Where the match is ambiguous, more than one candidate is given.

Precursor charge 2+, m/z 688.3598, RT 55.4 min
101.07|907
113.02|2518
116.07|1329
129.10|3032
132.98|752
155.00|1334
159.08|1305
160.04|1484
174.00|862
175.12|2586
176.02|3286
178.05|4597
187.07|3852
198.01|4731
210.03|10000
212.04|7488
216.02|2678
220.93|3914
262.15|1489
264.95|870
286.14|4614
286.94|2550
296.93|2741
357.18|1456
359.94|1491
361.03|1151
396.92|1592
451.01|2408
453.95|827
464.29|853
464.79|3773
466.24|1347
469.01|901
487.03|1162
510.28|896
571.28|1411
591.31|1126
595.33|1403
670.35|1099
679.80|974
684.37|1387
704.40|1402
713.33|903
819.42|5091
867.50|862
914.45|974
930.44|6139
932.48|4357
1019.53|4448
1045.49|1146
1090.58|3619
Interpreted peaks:
591.31: y6
704.40: y7
819.42: y8
1019.53: y10
510.28: y10^2
1090.58: y11
595.33: y12^2
187.07: b2
286.14: b3
357.18: b4
129.10: y1-H2O
159.08: a2
Ranked matches: {"GEVASIDIKDGSGK": "90%"}
Theoretical neutral mass: 1374.6991 Da
Error: +4.3 ppm
Source protein: DNA-directed RNA polymerase subunit beta (rpoB, Q51561)
Position in protein: 252-265
Organism: Pseudomonas aeruginosa
Order not fixed by the main ion series: G1-E2, S5-I6, K9-K14

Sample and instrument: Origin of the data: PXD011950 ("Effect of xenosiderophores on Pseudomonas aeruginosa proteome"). Organism: Pseudomonas aeruginosa PAO1. Sample conditions: strain: PAO1; material: cell lysate; medium: iron-starvation medium. Protease used: trypsin. Recorded on Q Exactive.